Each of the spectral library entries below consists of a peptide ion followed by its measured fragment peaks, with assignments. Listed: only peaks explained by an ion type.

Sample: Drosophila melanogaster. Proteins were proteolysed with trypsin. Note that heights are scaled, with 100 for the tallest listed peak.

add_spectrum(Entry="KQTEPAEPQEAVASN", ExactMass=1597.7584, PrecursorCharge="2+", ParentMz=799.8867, peakList=[(133.061, 60, "y1"), (220.093, 50, "y2"), (298.140, 41, "internal EPA"), (355.164, 56, "internal EPQ"), (426.200, 55, "internal AEPQ"), (487.254, 56, "b4"), (569.778, 69, "b10^2"), (605.292, 62, "b11^2"), (652.293, 30, "internal PAEPQE"), (784.385, 100, "b7"), (815.393, 37, "y8"), (1209.578, 65, "b11")])
Match probability: 0.99